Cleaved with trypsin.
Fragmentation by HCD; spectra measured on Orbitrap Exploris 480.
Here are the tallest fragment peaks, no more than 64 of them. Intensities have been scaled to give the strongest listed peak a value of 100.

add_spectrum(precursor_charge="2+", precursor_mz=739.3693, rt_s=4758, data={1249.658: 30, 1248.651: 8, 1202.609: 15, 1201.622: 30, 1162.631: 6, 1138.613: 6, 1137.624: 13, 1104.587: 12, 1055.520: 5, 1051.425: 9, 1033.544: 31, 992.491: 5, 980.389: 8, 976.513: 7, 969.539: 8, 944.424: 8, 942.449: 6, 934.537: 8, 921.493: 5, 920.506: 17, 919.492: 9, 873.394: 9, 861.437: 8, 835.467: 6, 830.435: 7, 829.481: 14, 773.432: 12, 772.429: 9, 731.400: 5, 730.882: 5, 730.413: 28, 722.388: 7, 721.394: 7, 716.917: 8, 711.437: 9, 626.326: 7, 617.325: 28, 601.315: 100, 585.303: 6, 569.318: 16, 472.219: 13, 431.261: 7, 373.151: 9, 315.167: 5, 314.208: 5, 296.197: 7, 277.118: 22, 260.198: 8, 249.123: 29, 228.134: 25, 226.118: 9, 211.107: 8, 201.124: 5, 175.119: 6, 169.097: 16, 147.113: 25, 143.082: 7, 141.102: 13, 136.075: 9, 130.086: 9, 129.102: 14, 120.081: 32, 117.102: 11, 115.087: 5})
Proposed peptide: FEPAGM[Oxidation]VIGNDAIK [99%]
Formula: C65H104N16O21S | Theoretical neutral mass: 1476.7283 Da | Precursor error: -2.9 ppm | Cleavages seen: 9 of 13 | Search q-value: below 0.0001 | Precursor neutral mass: 1476.724 Da | Order not shown by the fragments: F1-E2, G9-A12
Assignments: 120.081 = imm. F, 129.102 = y1-H2O, 130.086 = y1-NH3, 141.102 = internal PA-CO, 147.113 = y1, 169.097 = internal PA, 226.118 = internal PAG, 249.123 = a2, 260.198 = y2, 277.118 = b2, 314.208 = y3-NH3, 569.318 = y12-CH4SO++, 585.303 = internal PAGM[Oxidation]VI, 601.315 = y12++, 617.325 = y6, 730.413 = y7, 829.481 = y8, 969.539 = y10-CH4SO, 976.513 = y9, 1033.544 = y10, 1104.587 = y11, 1137.624 = y12-CH4SO, 1201.622 = y12
Probably mixed in: VQSELFGNAVGQVK (2+), giving 228.134 = b2, 315.167 = b3, 431.261 = y4, 772.429 = y8, 1248.651 = y12